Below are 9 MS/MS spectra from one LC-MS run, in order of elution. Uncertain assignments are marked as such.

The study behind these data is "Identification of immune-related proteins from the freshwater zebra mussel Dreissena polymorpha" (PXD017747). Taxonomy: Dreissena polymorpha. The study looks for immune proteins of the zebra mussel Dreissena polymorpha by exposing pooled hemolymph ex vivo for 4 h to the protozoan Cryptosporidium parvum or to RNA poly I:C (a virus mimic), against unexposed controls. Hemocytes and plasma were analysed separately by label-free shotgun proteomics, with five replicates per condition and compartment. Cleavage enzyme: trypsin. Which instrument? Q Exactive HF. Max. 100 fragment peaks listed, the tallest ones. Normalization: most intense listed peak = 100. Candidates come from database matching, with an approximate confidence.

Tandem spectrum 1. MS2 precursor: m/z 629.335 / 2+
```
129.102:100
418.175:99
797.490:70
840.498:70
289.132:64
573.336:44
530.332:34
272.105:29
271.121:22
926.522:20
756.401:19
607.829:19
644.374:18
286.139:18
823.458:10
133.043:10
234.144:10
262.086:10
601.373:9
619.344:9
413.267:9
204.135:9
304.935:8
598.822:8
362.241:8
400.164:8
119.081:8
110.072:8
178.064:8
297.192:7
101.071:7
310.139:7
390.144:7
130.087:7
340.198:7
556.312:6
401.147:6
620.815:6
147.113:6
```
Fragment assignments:
- 129.102: y_1-H2O
- 418.175: b_3
- 840.498: y_8
- 289.132: b_2
- 573.336: y_5
- 272.105: b_2-NH3
- 271.121: b_2-H2O
- 644.374: y_6
- 823.458: y_8-NH3
- 133.043: a_1
- 234.144: y_2
- 400.164: b_3-H2O
- 130.087: y_1-NH3
- 340.198: int PAK[+43.0058]
- 556.312: y_5-NH3
- 401.147: b_3-NH3
- 620.815: precursor-NH3++
- 147.113: y_1
Potential peptides:
- C[+57.0215]KEPVAPAK[+43.0058]SK [likely]

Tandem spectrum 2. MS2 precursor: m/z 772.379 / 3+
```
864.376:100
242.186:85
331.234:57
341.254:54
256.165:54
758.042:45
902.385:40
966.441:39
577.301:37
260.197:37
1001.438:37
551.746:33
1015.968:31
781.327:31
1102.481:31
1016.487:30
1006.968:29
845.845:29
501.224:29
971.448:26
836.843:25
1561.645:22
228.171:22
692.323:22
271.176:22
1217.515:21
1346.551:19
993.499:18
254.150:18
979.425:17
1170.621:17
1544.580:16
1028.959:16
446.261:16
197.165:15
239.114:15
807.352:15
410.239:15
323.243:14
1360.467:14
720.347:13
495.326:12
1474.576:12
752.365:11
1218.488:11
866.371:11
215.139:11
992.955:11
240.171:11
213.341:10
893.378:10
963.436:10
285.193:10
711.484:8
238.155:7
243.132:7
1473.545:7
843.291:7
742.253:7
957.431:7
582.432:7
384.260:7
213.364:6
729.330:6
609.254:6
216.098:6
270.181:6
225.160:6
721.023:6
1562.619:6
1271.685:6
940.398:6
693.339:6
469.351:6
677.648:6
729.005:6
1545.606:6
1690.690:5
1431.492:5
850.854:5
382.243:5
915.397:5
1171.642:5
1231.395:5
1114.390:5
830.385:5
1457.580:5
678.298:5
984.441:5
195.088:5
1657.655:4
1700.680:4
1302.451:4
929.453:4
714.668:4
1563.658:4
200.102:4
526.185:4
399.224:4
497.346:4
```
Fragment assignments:
- 864.376: y_8
- 242.186: y_2-H2O
- 331.234: y_3
- 341.254: int VKL
- 902.385: y_16++
- 966.441: y_17++
- 577.301: y_5
- 260.197: y_2
- 1001.438: y_9
- 551.746: y_10++
- 1015.968: y_18++
- 781.327: y_14++
- 1102.481: y_10
- 1006.968: y_18-H2O++
- 845.845: y_15++
- 501.224: y_9++
- 836.843: y_15-H2O++
- 1561.645: y_14
- 228.171: int VK
- 692.323: y_6
- 271.176: int K[+43.0058]V
- 1217.515: y_11
- 1346.551: y_12
- 446.261: y_4
- 239.114: int TH
- 807.352: y_7
- 495.326: b_4-NH3
- 215.139: int LE-CO
- 992.955: b_17++
- 893.378: y_16-H2O++
- 285.193: b_2
- 243.132: int LE
- 957.431: y_17-H2O++
- 384.260: b_3
- 609.254: y_11++
- 216.098: int SQ
- 677.648: y_18+++
- 1690.690: y_15
- 1457.580: y_13-NH3
- 984.441: b_17-NH3++
- 195.088: int HG
Potential peptides:
- IK[+43.0058]VKLESQEDTHGDDMDALK [toss-up]
- IKVK[+43.0058]LESQEDTHGDDMDALK [long shot]
Localization is not certain.

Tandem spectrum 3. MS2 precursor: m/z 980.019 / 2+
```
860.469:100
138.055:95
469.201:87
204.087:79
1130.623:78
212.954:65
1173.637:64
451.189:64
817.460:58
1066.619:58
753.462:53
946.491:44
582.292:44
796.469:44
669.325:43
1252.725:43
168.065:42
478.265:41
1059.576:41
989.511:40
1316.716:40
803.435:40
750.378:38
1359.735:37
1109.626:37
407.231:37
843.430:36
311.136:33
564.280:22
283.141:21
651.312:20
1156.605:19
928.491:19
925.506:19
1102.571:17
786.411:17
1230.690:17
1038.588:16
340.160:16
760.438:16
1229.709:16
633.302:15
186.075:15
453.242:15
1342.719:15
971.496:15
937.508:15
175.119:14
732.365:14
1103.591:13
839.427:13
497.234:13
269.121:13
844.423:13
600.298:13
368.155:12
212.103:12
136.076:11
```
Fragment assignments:
- 860.469: y_8
- 469.201: b_6-H2O
- 1173.637: y_11
- 582.292: b_7-H2O
- 796.469: y_8-CH4SO
- 669.325: b_8-H2O
- 478.265: y_4
- 989.511: y_9
- 803.435: y_7
- 1359.735: y_13
- 407.231: y_3
- 843.430: y_8-NH3
- 311.136: b_4-H2O
- 1156.605: b_13
- 925.506: y_9-CH4SO
- 1102.571: y_10
- 786.411: b_9
- 1342.719: y_13-NH3
- 971.496: precursor-NH3++
- 732.365: b_16-H2O++
- 839.427: b_10-H2O
- 600.298: b_7
- 368.155: b_5-H2O
- 212.103: int GPG
Potential peptides:
- EAGAGTLSVAIEGPGK[+43.0058]AM[+15.9949]IK [long shot]

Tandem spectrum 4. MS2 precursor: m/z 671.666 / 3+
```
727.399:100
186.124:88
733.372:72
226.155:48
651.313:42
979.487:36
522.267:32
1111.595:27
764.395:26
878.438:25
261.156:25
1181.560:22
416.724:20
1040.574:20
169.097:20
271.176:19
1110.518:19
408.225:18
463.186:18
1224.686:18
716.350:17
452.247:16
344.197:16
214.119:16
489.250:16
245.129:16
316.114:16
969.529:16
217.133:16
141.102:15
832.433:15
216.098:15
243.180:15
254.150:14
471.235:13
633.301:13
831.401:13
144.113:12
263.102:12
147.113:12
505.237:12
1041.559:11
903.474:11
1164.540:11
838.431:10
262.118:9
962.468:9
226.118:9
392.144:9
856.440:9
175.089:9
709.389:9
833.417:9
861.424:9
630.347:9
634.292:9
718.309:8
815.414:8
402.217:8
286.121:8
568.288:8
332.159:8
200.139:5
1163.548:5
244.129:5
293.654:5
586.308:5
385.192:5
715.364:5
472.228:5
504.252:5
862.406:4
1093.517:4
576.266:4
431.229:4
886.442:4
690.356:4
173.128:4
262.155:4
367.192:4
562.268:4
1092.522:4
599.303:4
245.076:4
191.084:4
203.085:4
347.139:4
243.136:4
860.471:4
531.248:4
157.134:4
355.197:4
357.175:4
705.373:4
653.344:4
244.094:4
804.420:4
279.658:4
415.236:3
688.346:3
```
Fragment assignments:
- 733.372: b_6
- 651.313: y_5
- 979.487: y_8
- 522.267: y_4
- 764.395: y_6
- 878.438: y_7
- 261.156: y_2
- 1181.560: y_10
- 416.724: b_7++
- 271.176: b_2
- 1110.518: y_9
- 408.225: y_3
- 716.350: b_6-NH3
- 452.247: b_8++
- 344.197: int PFV
- 489.250: b_4
- 245.129: b_4++
- 832.433: b_7
- 216.098: int TN
- 243.180: a_2
- 254.150: b_2-NH3
- 471.235: b_4-H2O
- 633.301: y_5-H2O
- 144.113: a_1
- 147.113: y_1
- 505.237: y_4-NH3
- 903.474: b_8
- 1164.540: y_10-NH3
- 262.118: int NF
- 962.468: y_8-NH3
- 175.089: int AM-CO
- 815.414: b_7-NH3
- 402.217: b_3
- 568.288: b_10++
- 332.159: int SPF
- 1163.548: y_10-H2O
- 244.129: y_2-NH3
- 293.654: b_5++
- 586.308: b_5
- 385.192: b_3-NH3
- 715.364: b_6-H2O
- 472.228: b_4-NH3
- 1093.517: y_9-H2O 13C
- 431.229: int SPFV
- 886.442: b_8-NH3
- 367.192: b_6++
- 1092.522: y_9-H2O
- 203.085: int AM
- 347.139: int MTN
- 243.136: int IE
- 357.175: int NIE
- 705.373: a_6
- 244.094: int EN
- 415.236: int PFVA
Potential peptides:
- [+43.0058]-KVMSPFVAMTNIENFNK [very likely]

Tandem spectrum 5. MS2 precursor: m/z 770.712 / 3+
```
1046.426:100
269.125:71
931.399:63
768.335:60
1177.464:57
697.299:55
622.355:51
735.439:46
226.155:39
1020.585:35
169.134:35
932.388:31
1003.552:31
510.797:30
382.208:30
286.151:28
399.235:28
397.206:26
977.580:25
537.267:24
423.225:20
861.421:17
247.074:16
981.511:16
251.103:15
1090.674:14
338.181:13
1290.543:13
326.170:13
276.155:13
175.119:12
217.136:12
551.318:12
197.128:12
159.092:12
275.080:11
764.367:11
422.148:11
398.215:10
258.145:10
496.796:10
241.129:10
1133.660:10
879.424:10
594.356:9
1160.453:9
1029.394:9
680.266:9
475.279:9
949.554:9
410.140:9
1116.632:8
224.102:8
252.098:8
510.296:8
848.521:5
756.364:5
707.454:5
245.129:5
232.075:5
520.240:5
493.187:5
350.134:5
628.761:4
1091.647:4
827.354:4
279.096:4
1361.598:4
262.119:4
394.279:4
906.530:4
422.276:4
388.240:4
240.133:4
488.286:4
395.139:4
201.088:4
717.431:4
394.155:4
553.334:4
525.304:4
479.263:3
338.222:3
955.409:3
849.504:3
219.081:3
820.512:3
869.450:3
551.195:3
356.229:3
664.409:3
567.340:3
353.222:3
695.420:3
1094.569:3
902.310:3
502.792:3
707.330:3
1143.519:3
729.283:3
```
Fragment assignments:
- 269.125: b_2-NH3
- 931.399: y_7
- 768.335: y_6
- 697.299: y_5
- 382.208: b_3-NH3
- 286.151: b_2
- 399.235: b_3
- 537.267: y_4
- 423.225: y_3
- 276.155: y_2
- 422.148: int C[+57.0215]NF
- 258.145: y_2-H2O
- 680.266: y_5-NH3
- 520.240: y_4-NH3
- 493.187: int AC[+57.0215]NF
- 422.276: int PKPV
- 240.133: b_4-NH3++
- 395.139: int YAC[+57.0215]
- 479.263: b_4-NH3
- 820.512: b_7
- 551.195: int C[+57.0215]NFE
Potential peptides:
- K[+43.0058]NLPKPVDALMEYAC[+57.0215]NFEK [very likely]

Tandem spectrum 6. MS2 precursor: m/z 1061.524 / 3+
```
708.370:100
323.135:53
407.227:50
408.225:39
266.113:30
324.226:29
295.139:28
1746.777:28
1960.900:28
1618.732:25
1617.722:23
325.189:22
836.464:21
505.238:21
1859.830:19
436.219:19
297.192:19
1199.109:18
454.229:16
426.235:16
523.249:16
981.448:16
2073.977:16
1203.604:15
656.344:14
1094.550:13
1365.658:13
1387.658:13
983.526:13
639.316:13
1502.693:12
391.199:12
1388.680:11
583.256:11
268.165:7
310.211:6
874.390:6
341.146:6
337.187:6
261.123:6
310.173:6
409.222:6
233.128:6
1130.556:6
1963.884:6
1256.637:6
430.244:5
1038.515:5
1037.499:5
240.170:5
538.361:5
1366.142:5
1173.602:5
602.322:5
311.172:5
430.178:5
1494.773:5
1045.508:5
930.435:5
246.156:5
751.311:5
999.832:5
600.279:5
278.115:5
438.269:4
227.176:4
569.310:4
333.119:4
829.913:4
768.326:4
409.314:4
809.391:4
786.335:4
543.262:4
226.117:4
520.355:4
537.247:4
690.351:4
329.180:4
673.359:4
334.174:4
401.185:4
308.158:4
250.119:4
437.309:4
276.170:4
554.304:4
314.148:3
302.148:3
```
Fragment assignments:
- 708.370: y_6
- 323.135: b_4-H2O
- 407.227: y_3
- 266.113: b_3-H2O
- 324.226: int PLL
- 1746.777: y_15
- 1960.900: y_17
- 1618.732: y_14 13C
- 1617.722: y_14
- 325.189: int NPL
- 836.464: y_7
- 1859.830: y_16
- 436.219: b_5-H2O
- 1199.109: y_21++
- 454.229: b_5
- 426.235: a_5
- 523.249: b_6-H2O
- 2073.977: y_18
- 1203.604: y_10
- 1387.658: y_12
- 983.526: y_8
- 1502.693: y_13
- 1388.680: b_26++
- 268.165: int PGL
- 341.146: b_4
- 261.123: int PY
- 310.173: y_2
- 233.128: int PY-CO
- 430.244: int FKPG
- 1037.499: y_18++
- 538.361: int PLLLT
- 602.322: y_10++
- 430.178: int SMNP
- 930.435: y_16++
- 600.279: int PGLSMN
- 438.269: int NPLL
- 227.176: int LL
- 768.326: b_8-H2O
- 786.335: b_8
- 437.309: int PLLL
- 276.170: int FK
- 554.304: y_4
- 302.148: int PGF
Potential peptides:
- EGPGLSMNPLLLTLEDDS[-18.0106]DGYFKPGFPYK [toss-up]
- EGPGLSMNPLLLTLEDDSD[-18.0106]GYFKPGFPYK [toss-up]
Localization is not certain.

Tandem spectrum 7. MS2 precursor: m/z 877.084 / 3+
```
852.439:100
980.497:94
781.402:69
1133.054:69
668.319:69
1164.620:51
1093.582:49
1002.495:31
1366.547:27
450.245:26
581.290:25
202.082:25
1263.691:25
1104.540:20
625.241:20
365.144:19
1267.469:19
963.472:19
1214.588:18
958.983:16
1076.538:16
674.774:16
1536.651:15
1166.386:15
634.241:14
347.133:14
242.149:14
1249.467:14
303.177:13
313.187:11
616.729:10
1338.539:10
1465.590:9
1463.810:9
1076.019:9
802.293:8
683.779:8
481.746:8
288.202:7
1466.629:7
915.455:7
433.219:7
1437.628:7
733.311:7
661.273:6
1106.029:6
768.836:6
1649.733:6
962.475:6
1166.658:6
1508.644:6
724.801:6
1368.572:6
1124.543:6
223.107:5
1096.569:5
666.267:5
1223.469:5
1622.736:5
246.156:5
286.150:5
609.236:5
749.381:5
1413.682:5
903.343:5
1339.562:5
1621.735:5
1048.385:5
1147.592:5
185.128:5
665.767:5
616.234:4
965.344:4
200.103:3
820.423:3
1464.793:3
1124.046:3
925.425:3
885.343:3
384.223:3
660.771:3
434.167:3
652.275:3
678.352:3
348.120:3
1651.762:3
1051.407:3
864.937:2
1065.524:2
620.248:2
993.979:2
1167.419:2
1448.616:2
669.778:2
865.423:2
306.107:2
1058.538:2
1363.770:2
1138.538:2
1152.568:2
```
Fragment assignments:
- 852.439: y_8
- 980.497: y_9
- 781.402: y_7
- 1133.054: y_22++
- 668.319: y_6
- 1164.620: y_11
- 1093.582: y_10
- 1002.495: y_19++
- 1366.547: b_13
- 450.245: y_4
- 581.290: y_5
- 202.082: b_2
- 1263.691: y_12
- 1104.540: y_21++
- 365.144: b_3
- 1267.469: b_12
- 963.472: y_9-NH3
- 1214.588: y_23++
- 958.983: y_18++
- 1536.651: b_15
- 347.133: b_3-H2O
- 242.149: int LQ
- 1249.467: b_12-H2O
- 303.177: y_3
- 313.187: int ALQ
- 1463.810: y_14
- 1076.019: y_20++
- 481.746: y_9-H2O++
- 915.455: y_17++
- 433.219: y_4-NH3
- 1649.733: b_16
- 962.475: y_9-H2O
- 1124.543: y_22-NH3++
- 246.156: y_2
- 286.150: y_3-NH3
- 609.236: b_6-NH3
- 1147.592: y_11-NH3
- 185.128: int AL
- 200.103: int QA
- 1124.046: y_22-H2O++
- 384.223: int ALQA
- 348.120: b_3-NH3
- 864.937: y_16++
- 993.979: y_19-NH3++
Potential peptides:
- NSYGGFSSTQDTVVALQALSMFGAR, carrying a sodium ion in place of a proton (+21.982 Da) at an undetermined site [very likely]

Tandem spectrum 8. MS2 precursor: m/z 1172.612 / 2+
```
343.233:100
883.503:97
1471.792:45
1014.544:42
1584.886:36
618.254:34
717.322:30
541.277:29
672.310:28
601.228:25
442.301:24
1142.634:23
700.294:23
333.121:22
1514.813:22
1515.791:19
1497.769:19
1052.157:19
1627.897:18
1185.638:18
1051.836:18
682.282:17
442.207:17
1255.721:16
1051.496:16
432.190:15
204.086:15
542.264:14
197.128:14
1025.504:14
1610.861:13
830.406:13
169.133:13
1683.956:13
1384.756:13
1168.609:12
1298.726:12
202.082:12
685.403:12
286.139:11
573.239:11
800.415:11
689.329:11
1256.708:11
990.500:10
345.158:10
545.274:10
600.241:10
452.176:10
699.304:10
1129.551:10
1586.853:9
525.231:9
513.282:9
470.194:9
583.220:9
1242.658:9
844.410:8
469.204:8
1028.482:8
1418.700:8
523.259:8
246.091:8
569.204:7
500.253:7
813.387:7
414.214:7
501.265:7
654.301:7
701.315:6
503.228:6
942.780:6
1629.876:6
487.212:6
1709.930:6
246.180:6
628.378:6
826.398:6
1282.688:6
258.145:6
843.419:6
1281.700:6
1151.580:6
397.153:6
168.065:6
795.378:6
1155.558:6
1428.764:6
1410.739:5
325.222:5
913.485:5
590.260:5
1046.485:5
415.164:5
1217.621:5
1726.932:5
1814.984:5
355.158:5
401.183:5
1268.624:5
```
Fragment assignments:
- 343.233: y_3
- 883.503: y_8
- 1014.544: y_9
- 618.254: b_6
- 717.322: b_7
- 541.277: int PTGWV
- 601.228: b_6-NH3
- 442.301: y_4
- 700.294: b_7-NH3
- 333.121: int SNM
- 1514.813: y_13
- 1497.769: y_13-NH3
- 1627.897: y_14
- 1185.638: y_10
- 442.207: int PTGW
- 432.190: int SNMV
- 197.128: int VP
- 1610.861: y_14-NH3
- 830.406: b_8
- 169.133: int VP-CO
- 1168.609: y_10-NH3
- 1298.726: y_11
- 202.082: int SN
- 685.403: y_6
- 286.139: b_3
- 689.329: a_7
- 345.158: int NMV
- 545.274: int EIK[+43.0058]M
- 600.241: b_6-H2O
- 513.282: int IK[+43.0058]MP
- 469.204: b_5-H2O
- 246.091: int NM
- 813.387: b_8-NH3
- 501.265: int SEIK[+43.0058]
- 487.212: b_5
- 1709.930: y_15-NH3
- 246.180: y_2
- 628.378: y_5
- 258.145: a_3
- 1281.700: y_11-NH3
- 1410.739: y_12-NH3
- 325.222: y_3-H2O
- 590.260: a_6
- 1046.485: b_10
- 355.158: b_4-H2O
Potential peptides:
- DGISNMVISEIK[+43.0058]MPTGWVPVK [very likely]

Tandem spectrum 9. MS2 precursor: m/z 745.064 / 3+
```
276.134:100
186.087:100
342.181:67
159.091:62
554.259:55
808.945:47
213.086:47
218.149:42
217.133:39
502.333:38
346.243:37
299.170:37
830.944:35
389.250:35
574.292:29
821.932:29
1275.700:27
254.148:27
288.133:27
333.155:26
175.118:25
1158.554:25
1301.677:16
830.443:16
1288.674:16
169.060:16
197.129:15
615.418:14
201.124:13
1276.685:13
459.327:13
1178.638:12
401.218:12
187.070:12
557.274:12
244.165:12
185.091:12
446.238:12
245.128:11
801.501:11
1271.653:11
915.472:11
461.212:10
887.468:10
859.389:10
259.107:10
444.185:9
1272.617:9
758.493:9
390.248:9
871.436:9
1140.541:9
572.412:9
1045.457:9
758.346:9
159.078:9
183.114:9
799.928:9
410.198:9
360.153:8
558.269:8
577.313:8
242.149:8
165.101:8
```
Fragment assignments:
- 186.087: b_2
- 342.181: int PPF
- 159.091: W immonium
- 554.259: int PPFPD
- 218.149: y_2
- 502.333: y_4
- 389.250: y_3
- 574.292: b_5
- 821.932: y_14-NH3++
- 333.155: b_3
- 1301.677: y_11-NH3
- 830.443: y_14++
- 169.060: b_2-NH3
- 615.418: y_5
- 201.124: y_2-NH3
- 401.218: int TWI
- 557.274: b_5-NH3
- 801.501: y_6
- 915.472: b_8
- 461.212: b_4
- 444.185: b_4-NH3
- 360.153: int FPD
Potential peptides:
- GQFQLPPFPDFGTWIIK[+43.0058]AK [very likely]